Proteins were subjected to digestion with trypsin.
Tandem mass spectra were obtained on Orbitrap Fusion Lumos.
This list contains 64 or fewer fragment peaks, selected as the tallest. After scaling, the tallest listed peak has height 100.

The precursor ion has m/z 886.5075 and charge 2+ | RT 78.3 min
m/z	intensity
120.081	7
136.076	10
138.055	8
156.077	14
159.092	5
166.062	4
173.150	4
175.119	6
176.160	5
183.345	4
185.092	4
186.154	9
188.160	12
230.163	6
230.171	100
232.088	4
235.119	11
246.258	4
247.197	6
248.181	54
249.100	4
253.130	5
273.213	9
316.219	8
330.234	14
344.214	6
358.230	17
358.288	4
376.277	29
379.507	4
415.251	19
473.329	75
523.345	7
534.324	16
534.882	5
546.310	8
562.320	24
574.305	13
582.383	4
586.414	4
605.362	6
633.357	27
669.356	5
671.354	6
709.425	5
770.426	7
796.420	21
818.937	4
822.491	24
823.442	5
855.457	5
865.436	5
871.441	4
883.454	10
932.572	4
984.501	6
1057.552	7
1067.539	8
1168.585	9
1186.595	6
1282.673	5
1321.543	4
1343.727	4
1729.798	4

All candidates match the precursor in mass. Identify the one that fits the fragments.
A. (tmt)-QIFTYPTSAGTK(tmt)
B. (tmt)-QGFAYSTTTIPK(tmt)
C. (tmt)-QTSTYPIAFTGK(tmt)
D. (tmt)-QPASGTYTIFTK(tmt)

Candidate B, (tmt)-QGFAYSTTTIPK(tmt).

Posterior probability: 0.99
Fragment annotation:
- 376.277: y1
- 473.329: y2
- 586.414: y3
- 358.230: b1
- 415.251: b2
- 562.320: b3
- 633.357: b4
- 796.420: b5
- 883.454: b6
- 984.501: b7
- 1186.595: b9
- 865.436: b6-H2O
- 1067.539: b8-H2O
- 1168.585: b9-H2O
- 330.234: a1
- 534.324: a3
- 605.362: a4
- 855.457: a6
- 120.081: imm F
- 136.076: imm Y
- 230.171: intact tag